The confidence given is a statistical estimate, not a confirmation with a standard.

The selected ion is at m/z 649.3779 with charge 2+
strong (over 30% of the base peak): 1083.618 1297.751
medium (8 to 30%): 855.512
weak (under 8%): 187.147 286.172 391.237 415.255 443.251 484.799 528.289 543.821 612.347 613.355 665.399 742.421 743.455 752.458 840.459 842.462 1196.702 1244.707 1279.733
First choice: TLDILK[hydroxyisobutyryl]HFPK (prob. 0.90)
Chemical formula: C62H100N14O16; Calculated monoisotopic mass: 1296.7442 Da; Mass error: -2.3 ppm; Bonds covered: 7 of 9; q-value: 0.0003; Protein's organism: Mus musculus; Order taken from the database: F8-K10
Peak identities: 187.147: a2, 391.237: y3, 415.255: a4, 443.251: b4, 484.799: y7²⁺, 528.289: y4, 612.347: int. LK[hydroxyisobutyryl]HF, 742.421: y5, 752.458: b6-H2O, 855.512: y6, 1083.618: y8, 1196.702: y9, 1297.751: prec

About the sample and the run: Sample species: Mus musculus. Conditions of this sample: material: kidney. Protein cleavage by trypsin. Source instrument: timsTOF Pro. Where isotope peaks gave a fragment's charge, it was converted to its singly charged m/z.